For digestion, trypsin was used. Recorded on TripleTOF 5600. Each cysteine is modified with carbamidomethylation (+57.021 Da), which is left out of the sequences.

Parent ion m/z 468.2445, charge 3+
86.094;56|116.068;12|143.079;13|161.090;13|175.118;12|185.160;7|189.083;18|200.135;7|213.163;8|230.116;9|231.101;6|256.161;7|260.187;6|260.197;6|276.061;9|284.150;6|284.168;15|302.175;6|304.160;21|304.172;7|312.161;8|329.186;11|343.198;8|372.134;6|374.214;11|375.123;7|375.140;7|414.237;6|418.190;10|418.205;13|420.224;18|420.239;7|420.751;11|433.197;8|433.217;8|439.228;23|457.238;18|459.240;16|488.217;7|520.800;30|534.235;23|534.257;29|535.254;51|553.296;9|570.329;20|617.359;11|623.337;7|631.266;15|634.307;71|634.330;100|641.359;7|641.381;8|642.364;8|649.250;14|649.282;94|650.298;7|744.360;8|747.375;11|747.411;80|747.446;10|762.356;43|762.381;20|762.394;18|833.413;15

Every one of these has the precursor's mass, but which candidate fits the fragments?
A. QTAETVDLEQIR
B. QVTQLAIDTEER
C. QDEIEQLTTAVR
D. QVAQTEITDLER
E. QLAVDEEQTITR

B

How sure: secure, 99%
Peaks accounted for: y_5 (649.282); L/I immonium (86.094); y_6 (762.356); y_4 (534.257); b_4-H2O (439.228); y_2 (304.160); b_5 (570.329); b_4 (457.238); y_7 (833.413); y_5-H2O (631.266); y_1 (175.118); b_3 (329.186); b_5-NH3 (553.296); internal TQL (343.198); y_3 (433.197); b_3-NH3 (312.161); y_6-H2O (744.360); a_2 (200.135); b_6 (641.359)